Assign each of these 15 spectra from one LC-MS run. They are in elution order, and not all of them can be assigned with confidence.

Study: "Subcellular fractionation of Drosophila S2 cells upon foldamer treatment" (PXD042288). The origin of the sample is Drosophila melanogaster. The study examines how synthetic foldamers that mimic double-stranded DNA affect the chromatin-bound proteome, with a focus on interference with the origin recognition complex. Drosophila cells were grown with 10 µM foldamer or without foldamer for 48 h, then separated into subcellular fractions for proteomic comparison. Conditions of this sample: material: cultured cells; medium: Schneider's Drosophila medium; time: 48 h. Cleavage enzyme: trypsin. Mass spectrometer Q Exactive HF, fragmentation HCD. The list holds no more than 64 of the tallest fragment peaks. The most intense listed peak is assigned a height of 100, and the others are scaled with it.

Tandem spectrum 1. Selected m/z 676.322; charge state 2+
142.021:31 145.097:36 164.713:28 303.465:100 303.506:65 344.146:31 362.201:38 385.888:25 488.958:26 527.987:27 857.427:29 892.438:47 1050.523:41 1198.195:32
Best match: TAESADSSQISQK, very likely, 90%
Peaks accounted for: 892.438 -> y8+ | 1050.523 -> y10+ | 362.201 -> y3+ | 145.097 -> a2+

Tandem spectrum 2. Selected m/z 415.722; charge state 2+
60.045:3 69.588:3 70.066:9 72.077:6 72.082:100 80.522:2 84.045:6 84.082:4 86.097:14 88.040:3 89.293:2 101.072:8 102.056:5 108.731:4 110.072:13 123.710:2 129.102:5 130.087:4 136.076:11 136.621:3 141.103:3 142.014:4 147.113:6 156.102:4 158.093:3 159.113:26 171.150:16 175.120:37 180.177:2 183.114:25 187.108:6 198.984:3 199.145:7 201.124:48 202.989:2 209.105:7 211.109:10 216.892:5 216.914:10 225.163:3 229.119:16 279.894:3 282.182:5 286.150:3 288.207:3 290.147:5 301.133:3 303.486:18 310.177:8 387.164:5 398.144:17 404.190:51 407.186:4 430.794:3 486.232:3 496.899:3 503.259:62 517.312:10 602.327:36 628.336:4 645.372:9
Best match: EVVVNDR, near certain, 99%
Peaks accounted for: 72.082 -> imm. V | 503.259 -> y4+ | 404.190 -> y3+ | 201.124 -> a2+ | 175.120 -> y1+ | 602.327 -> y5+ | 229.119 -> b2+ | 171.150 -> VV-CO internal | 211.109 -> b2-H2O+ | 310.177 -> b3-H2O+ | 199.145 -> VV internal | 84.045 -> imm. E-H2O | 387.164 -> y3-NH3+ | 102.056 -> a1+ | 290.147 -> y2+ | 158.093 -> y1-NH3+ | 486.232 -> y4-NH3+ | 88.040 -> imm. D

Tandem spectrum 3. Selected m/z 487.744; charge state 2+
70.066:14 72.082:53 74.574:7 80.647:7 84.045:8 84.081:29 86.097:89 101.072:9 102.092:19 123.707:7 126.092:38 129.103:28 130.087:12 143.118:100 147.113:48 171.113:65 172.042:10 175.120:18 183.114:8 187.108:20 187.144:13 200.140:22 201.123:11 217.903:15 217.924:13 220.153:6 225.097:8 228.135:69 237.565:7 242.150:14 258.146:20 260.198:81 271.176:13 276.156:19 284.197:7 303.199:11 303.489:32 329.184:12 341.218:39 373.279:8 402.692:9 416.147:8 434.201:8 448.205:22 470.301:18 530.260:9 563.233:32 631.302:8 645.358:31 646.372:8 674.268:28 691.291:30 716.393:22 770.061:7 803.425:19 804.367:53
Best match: AVLQDGDEK, near certain, 99%
Peaks accounted for: 143.118 -> a2+ | 86.097 -> imm. L/I | 171.113 -> b2+ | 72.082 -> imm. V | 147.113 -> y1+ | 341.218 -> VLQ internal | 563.233 -> y5+ | 691.291 -> y6+ | 84.081 -> imm. K-NH3 | 129.103 -> y1-H2O+ | 674.268 -> y6-NH3+ | 448.205 -> y4+ | 258.146 -> y2-H2O+ | 276.156 -> y2+ | 242.150 -> LQ internal | 130.087 -> y1-NH3+ | 101.072 -> imm. Q | 402.692 -> y7++ | 84.045 -> imm. E-H2O | 284.197 -> b3+

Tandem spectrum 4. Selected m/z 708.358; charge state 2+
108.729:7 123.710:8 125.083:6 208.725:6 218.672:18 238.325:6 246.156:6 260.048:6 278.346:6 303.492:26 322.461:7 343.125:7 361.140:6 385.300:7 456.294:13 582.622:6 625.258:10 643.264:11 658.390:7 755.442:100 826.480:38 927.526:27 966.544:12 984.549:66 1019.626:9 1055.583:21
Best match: SGSEAGTAPTTPIAR, near certain, 99%
Peaks accounted for: 755.442 -> y7+ | 984.549 -> y10+ | 826.480 -> y8+ | 927.526 -> y9+ | 1055.583 -> y11+ | 456.294 -> y4+ | 966.544 -> y10-H2O+ | 643.264 -> b8-H2O+ | 343.125 -> b4-H2O+ | 658.390 -> y6+ | 246.156 -> y2+

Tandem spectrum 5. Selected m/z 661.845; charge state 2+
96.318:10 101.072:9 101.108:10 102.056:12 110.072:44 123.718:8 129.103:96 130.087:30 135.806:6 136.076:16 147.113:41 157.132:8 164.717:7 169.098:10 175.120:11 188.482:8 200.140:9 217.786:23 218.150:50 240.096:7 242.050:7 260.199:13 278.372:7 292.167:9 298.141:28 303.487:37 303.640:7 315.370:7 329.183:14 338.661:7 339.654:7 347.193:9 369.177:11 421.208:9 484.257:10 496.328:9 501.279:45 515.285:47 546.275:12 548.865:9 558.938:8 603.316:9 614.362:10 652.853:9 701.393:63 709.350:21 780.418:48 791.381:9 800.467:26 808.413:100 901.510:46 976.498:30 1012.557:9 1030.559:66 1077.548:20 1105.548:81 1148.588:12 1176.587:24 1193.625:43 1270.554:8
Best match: RNQFYVPAEAK, near certain, 99%
Peaks accounted for: 808.413 -> b6+ | 129.103 -> y1-H2O+ | 1105.548 -> b9+ | 218.150 -> y2+ | 780.418 -> a6+ | 515.285 -> y5+ | 147.113 -> y1+ | 130.087 -> y1-NH3+ | 976.498 -> b8+ | 298.141 -> PAE internal | 1176.587 -> b10+ | 709.350 -> b5+ | 1077.548 -> a9+ | 136.076 -> imm. Y | 329.183 -> y3-H2O+ | 102.056 -> imm. E | 1148.588 -> y10-H2O+ | 546.275 -> b4+ | 369.177 -> PAEA internal | 101.108 -> imm. K | 614.362 -> y6+ | 200.140 -> y2-H2O+ | 101.072 -> imm. Q | 347.193 -> y3+ | 652.853 -> parent-H2O++ | 791.381 -> b6-NH3+

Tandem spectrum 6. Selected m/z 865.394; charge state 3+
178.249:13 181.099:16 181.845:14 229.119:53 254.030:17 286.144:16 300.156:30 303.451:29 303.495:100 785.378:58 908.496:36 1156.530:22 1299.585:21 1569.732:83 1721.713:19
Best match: LDAYDTSTSAPTTNC[+58.0055]SPVNHVQSK, toss-up, 60%
Peaks accounted for: 1569.732 -> y14+ | 785.378 -> y14++ | 229.119 -> b2+ | 908.496 -> y8+ | 300.156 -> b3+

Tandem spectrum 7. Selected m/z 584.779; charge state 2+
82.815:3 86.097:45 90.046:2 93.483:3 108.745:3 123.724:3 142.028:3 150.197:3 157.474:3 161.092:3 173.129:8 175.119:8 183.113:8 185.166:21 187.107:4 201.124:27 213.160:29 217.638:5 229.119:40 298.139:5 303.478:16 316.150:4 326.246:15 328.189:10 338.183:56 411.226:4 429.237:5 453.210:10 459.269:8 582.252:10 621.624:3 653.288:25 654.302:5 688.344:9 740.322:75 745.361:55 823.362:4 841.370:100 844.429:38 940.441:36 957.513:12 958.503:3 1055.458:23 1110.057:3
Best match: LDVTSAEDYR, near certain, 99%
Peaks accounted for: 841.370 -> y7+ | 740.322 -> y6+ | 338.183 -> y2+ | 86.097 -> imm. L/I | 229.119 -> b2+ | 940.441 -> y8+ | 201.124 -> a2+ | 653.288 -> y5+ | 1055.458 -> y9+ | 328.189 -> b3+ | 453.210 -> y3+ | 582.252 -> y4+ | 175.119 -> y1+ | 429.237 -> b4+ | 298.139 -> DVT-H2O internal | 411.226 -> b4-H2O+ | 316.150 -> DVT internal | 823.362 -> y7-H2O+
Looks chimeric with: VLIVGGGDGGVAR/2 at m/z 585.34, with 213.160 -> b2+ | 326.246 -> b3+ | 459.269 -> y5+ | 745.361 -> y9+ | 844.429 -> y10+ | 957.513 -> y11+

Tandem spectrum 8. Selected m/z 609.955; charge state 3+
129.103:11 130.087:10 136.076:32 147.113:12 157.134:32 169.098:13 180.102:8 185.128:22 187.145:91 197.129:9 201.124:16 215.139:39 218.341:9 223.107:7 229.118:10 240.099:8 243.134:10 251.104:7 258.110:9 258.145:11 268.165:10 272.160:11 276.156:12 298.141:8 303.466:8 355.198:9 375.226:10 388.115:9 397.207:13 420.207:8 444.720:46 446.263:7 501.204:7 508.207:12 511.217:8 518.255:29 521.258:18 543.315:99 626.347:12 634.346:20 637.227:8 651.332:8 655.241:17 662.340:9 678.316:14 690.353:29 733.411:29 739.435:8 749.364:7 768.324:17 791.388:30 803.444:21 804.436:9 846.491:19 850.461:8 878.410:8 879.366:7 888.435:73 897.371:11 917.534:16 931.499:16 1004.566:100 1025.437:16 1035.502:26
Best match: YSQEM(+15.99)LEQLM(+15.99)PAVEK, near certain, 99%
Peaks accounted for: 543.315 -> y5+ | 136.076 -> imm. Y | 690.353 -> y6+ | 803.444 -> y7+ | 768.324 -> b6+ | 655.241 -> b5+ | 1025.437 -> b8+ | 931.499 -> y8+ | 397.207 -> PAVE internal | 147.113 -> y1+ | 508.207 -> b4+ | 276.156 -> y2+ | 258.145 -> y2-H2O+ | 129.103 -> y1-H2O+ | 272.160 -> y5++ | 897.371 -> b7+ | 130.087 -> y1-NH3+ | 268.165 -> PAV internal | 375.226 -> y3+ | 637.227 -> b5-H2O+ | 739.435 -> y7-CH4SO+ | 446.263 -> y4+ | 223.107 -> a2+ | 251.104 -> b2+ | 879.366 -> b7-H2O+
Looks chimeric with: TISAIVLTGSEK/2 at m/z 609.85, with 215.139 -> b2+ | 521.258 -> y5+ | 634.346 -> y6+ | 733.411 -> y7+ | 846.491 -> y8+ | 917.534 -> y9+ | 1004.566 -> y10+

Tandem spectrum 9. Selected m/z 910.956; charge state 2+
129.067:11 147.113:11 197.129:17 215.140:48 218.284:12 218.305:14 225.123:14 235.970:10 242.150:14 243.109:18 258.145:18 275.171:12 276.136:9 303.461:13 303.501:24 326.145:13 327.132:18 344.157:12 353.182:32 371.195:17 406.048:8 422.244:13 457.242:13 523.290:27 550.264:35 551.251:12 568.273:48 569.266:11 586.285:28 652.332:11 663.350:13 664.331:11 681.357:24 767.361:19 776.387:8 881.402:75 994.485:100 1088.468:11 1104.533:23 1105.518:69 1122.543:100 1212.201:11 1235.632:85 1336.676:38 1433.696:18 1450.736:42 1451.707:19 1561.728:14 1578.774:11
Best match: EIQNTLQLNDETFQK, near certain, 99%
Peaks accounted for: 994.485 -> y8+ | 1122.543 -> y9+ | 1235.632 -> y10+ | 881.402 -> y7+ | 1105.518 -> y9-NH3+ | 215.140 -> a2+ | 568.273 -> b5-H2O+ | 1450.736 -> y12+ | 1336.676 -> y11+ | 353.182 -> b3-H2O+ | 586.285 -> b5+ | 523.290 -> y4+ | 681.357 -> b6-H2O+ | 1104.533 -> y9-H2O+ | 767.361 -> y6+ | 258.145 -> y2-NH3+ | 1433.696 -> y12-NH3+ | 243.109 -> QN internal | 371.195 -> b3+ | 225.123 -> b2-H2O+ | 242.150 -> IQ internal | 422.244 -> y3+ | 326.145 -> QNT-H2O internal | 457.242 -> IQNT internal | 344.157 -> QNT internal | 275.171 -> y2+ | 652.332 -> y5+ | 569.266 -> b5-NH3+ | 147.113 -> y1+ | 1578.774 -> y13+ | 276.136 -> FQ internal

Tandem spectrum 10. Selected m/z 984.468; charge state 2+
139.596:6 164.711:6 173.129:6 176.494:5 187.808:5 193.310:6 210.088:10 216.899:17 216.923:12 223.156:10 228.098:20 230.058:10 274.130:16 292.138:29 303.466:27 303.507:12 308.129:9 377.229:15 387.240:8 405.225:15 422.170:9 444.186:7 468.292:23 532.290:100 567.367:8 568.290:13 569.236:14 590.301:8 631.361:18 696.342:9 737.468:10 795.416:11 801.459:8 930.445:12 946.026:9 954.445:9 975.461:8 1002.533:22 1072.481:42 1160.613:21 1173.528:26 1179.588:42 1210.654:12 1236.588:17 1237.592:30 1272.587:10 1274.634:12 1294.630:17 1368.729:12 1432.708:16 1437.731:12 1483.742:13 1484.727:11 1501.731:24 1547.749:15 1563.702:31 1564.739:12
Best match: GPHIYQVTPSATFFNC[+58.0055]K, very likely, 90%
Peaks accounted for: 1072.481 -> y9+ | 1563.702 -> y13+ | 292.138 -> b3+ | 1173.528 -> y10+ | 274.130 -> b3-H2O+ | 405.225 -> b4+ | 377.229 -> a4+ | 569.236 -> y4+ | 568.290 -> b5+ | 795.416 -> b7+ | 1272.587 -> y11+ | 308.129 -> y2+ | 422.170 -> y3+ | 696.342 -> b6+ | 975.461 -> parent-H2O++

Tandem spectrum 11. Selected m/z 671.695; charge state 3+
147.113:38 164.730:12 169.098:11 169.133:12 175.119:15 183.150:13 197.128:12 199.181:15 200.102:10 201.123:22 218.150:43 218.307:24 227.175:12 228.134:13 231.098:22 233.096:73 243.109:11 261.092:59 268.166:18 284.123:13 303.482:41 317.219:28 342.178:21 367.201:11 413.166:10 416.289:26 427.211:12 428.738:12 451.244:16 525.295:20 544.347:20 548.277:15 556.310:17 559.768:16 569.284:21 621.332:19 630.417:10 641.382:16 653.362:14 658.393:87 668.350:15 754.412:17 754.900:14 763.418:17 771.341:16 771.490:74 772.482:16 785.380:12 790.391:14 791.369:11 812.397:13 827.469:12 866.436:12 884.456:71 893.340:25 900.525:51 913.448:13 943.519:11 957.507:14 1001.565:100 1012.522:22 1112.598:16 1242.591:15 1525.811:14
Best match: VC[+58.0055]VKPEGLQTEINQVVAK, very likely, 90%
Peaks accounted for: 1001.565 -> y9+ | 658.393 -> y6+ | 233.096 -> a2+ | 884.456 -> b8+ | 261.092 -> b2+ | 900.525 -> y8+ | 218.150 -> y2+ | 147.113 -> y1+ | 317.219 -> y3+ | 416.289 -> y4+ | 231.098 -> TE internal | 1012.522 -> b9+ | 201.123 -> y2-NH3+ | 342.178 -> NQV internal | 544.347 -> y5+ | 754.412 -> y14-H2O++ | 556.310 -> y10-H2O++ | 763.418 -> y14++ | 1112.598 -> y10-NH3+ | 548.277 -> b10-H2O++ | 1242.591 -> b11+ | 790.391 -> b14-H2O++ | 754.900 -> y14-NH3++ | 957.507 -> y17++ | 1525.811 -> y14+ | 284.123 -> PEG internal | 228.134 -> IN internal | 827.469 -> y15++ | 866.436 -> b8-H2O+ | 243.109 -> NQ internal

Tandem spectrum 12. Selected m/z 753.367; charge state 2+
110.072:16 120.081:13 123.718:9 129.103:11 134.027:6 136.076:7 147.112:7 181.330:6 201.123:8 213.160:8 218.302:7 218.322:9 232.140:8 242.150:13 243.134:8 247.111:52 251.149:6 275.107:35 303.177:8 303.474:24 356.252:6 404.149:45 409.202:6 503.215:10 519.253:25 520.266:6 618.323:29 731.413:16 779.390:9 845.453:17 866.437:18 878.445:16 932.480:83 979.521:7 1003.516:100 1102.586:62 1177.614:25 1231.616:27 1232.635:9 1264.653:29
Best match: C[+58.0055]LEVASNLVSEAGR, very likely, 90%
Peaks accounted for: 1003.516 -> y10+ | 932.480 -> y9+ | 1102.586 -> y11+ | 247.111 -> a2+ | 404.149 -> b3+ | 275.107 -> b2+ | 618.323 -> y6+ | 519.253 -> y5+ | 845.453 -> y8+ | 731.413 -> y7+ | 503.215 -> b4+ | 213.160 -> LV internal | 303.177 -> y3+ | 232.140 -> y2+ | 243.134 -> LE internal | 134.027 -> a1+

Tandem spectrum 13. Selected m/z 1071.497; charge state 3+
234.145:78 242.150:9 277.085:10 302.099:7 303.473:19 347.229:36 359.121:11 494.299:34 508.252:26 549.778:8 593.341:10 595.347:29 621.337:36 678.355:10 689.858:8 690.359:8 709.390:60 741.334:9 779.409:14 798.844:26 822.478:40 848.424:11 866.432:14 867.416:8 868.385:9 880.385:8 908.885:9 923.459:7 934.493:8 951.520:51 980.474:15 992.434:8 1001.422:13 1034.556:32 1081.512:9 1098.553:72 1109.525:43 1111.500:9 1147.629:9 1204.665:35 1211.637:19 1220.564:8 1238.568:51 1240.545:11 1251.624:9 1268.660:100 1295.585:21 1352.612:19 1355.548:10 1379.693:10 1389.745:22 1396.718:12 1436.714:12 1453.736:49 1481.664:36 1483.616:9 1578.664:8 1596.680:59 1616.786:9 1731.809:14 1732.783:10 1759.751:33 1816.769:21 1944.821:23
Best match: IQEHIGTSGGEEGGEDYGQGLM(+15.99)ELNTFISK, near certain, 99%
Peaks accounted for: 1268.660 -> y11+ | 234.145 -> y2+ | 1098.553 -> y9+ | 709.390 -> y6+ | 1596.680 -> b16+ | 1238.568 -> b12+ | 951.520 -> y8+ | 1453.736 -> y13+ | 1109.525 -> b11+ | 822.478 -> y7+ | 347.229 -> y3+ | 1481.664 -> b15+ | 621.337 -> b5+ | 1204.665 -> y11-CH4SO+ | 494.299 -> y4+ | 1759.751 -> b17+ | 1034.556 -> y9-CH4SO+ | 595.347 -> y5+ | 508.252 -> b4+ | 798.844 -> b16++ | 1944.821 -> b19+ | 1389.745 -> y13-CH4SO+ | 1816.769 -> b18+ | 1295.585 -> b13+ | 1211.637 -> y10+ | 1352.612 -> b14+ | 980.474 -> b10+ | 779.409 -> b7+ | 866.432 -> b8+ | 1001.422 -> b20++ | 1396.718 -> y12+ | 1436.714 -> y13-NH3+ | 848.424 -> b8-H2O+ | 359.121 -> GGED internal | 593.341 -> a5+ | 277.085 -> M(+15.99)E internal | 678.355 -> b6+ | 1379.693 -> y12-NH3+ | 741.334 -> b15++ | 1251.624 -> y11-NH3+ | 1616.786 -> y14+ | 908.885 -> b18++ | 242.150 -> b2+ | 1578.664 -> b16-H2O+ | 880.385 -> b17++ | 1220.564 -> b12-H2O+ | 934.493 -> y8-NH3+ | 690.359 -> y12-H2O++ isotope | 689.858 -> y12-H2O++ | 549.778 -> y9++ | 302.099 -> GED internal | 923.459 -> b9+

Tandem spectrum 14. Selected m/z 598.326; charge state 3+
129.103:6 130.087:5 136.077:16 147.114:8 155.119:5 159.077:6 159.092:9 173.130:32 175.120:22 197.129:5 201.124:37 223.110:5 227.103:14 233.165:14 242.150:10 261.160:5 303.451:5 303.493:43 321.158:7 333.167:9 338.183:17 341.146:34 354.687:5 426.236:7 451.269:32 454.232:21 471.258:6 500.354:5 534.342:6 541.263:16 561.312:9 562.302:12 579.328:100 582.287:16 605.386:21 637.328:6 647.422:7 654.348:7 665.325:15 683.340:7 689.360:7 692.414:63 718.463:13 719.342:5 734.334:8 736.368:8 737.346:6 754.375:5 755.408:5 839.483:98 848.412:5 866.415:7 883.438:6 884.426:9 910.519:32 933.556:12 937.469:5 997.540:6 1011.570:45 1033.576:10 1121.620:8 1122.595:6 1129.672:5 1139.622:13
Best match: LSPENLQTAFIQIYR, near certain, 99%
Peaks accounted for: 579.328 -> y4+ | 839.483 -> y6+ | 692.414 -> y5+ | 1011.570 -> y8+ | 201.124 -> b2+ | 341.146 -> PEN internal | 910.519 -> y7+ | 173.130 -> a2+ | 451.269 -> y3+ | 175.120 -> y1+ | 454.232 -> PENL internal | 338.183 -> y2+ | 541.263 -> b5+ | 582.287 -> PENLQ internal | 136.077 -> imm. Y | 233.165 -> FI-CO internal | 227.103 -> PE internal | 1139.622 -> y9+ | 562.302 -> y4-NH3+ | 242.150 -> LQ internal | 561.312 -> y9-H2O++ | 1121.620 -> y9-H2O+ | 654.348 -> b6+ | 683.340 -> PENLQT internal | 321.158 -> y2-NH3+ | 1122.595 -> y9-NH3+ | 637.328 -> b6-NH3+ | 937.469 -> b9-NH3+ | 261.160 -> FI internal

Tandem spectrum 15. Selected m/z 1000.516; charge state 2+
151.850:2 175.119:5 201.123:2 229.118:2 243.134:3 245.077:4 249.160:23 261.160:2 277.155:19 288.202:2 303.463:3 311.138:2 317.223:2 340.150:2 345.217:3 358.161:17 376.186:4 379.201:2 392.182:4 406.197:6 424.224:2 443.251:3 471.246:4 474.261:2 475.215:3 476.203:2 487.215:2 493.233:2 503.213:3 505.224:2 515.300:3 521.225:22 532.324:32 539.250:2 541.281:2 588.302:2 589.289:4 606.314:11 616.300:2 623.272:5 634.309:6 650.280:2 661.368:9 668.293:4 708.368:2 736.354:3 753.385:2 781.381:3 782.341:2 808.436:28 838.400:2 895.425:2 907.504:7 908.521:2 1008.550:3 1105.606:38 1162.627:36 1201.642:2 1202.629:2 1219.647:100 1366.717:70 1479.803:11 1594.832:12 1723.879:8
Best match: YLEDLFGGPTVFEPFLR, near certain, 99%
Peaks accounted for: 1219.647 -> y11+ | 1366.717 -> y12+ | 1105.606 -> y9+ | 1162.627 -> y10+ | 532.324 -> y4+ | 808.436 -> y6+ | 249.160 -> a2+ | 521.225 -> b4+ | 277.155 -> b2+ | 358.161 -> LED internal | 1594.832 -> y14+ | 606.314 -> a5+ | 1479.803 -> y13+ | 661.368 -> y5+ | 1723.879 -> y15+ | 907.504 -> y7+ | 406.197 -> b3+ | 634.309 -> b5+ | 175.119 -> y1+ | 245.077 -> ED internal | 376.186 -> DLF internal | 471.246 -> LEDL internal | 515.300 -> y4-NH3+ | 503.213 -> b4-H2O+ | 243.134 -> LE internal | 1008.550 -> y8+ | 781.381 -> b6+ | 753.385 -> a6+ | 1202.629 -> y11-NH3+ | 340.150 -> LED-H2O internal | 261.160 -> LF internal | 895.425 -> b8+ | 1201.642 -> y11-H2O+ | 229.118 -> DL internal | 493.233 -> a4+ | 288.202 -> y2+ | 838.400 -> b7+ | 616.300 -> b5-H2O+ | 201.123 -> TV internal